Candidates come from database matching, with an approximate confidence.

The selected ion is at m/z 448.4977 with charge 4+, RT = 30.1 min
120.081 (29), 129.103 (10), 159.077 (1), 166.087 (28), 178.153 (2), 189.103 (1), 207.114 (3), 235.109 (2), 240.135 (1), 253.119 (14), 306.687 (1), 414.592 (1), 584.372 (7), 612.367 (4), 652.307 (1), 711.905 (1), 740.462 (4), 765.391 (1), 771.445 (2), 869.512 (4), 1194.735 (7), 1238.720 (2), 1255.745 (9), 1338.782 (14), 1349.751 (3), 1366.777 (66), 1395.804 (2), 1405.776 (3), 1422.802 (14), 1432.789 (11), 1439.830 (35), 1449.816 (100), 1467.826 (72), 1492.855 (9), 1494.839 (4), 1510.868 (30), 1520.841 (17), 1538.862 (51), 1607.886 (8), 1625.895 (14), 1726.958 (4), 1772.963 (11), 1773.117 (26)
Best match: KRMPVKEVRGGQTASF
Estimated confidence: confident
Alternative assignments: none in contention
Mods: none
Calculated monoisotopic mass: 1789.9621 Da
Error: -0.2 ppm
Matched intensity: 81%
Protein match: GTP-binding protein 1 (GTPBP1, O00178)
Organism: Homo sapiens
Measured neutral mass: 1789.962 Da
Order taken from the database: K1-V5, V8-G11
Peak annotations:
166.087 y1
253.119 y2
612.367 b5
306.687 b5++
740.462 b6
869.512 b7
1238.720 b11
1366.777 b12
1467.826 b13
1538.862 b14
1625.895 b15
235.109 y2-H2O
1349.751 b12-NH3
1449.816 b13-H2O
1520.841 b14-H2O
1607.886 b15-H2O
584.372 a5
1338.782 a12
1439.830 a13
1510.868 a14
159.077 int. AS
120.081 immonium F

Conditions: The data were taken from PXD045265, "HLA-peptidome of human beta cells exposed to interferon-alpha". Sample organism: Homo sapiens. HLA-I immunoprecipitation with W6/32 antibody, peptides eluted in 10% acetic acid, fractionated by RP-HPLC (odd/even pools), analysed on Ultimate 3000 RSLCnano with Fusion Lumos, C18 column, DDA, label-free. Conditions of this sample: strain: ECN90 beta-cell line; material: pancreatic beta cells; treatment: interferon-alpha; fraction: odd HPLC fractions pool. No protease was used to prepare these peptides.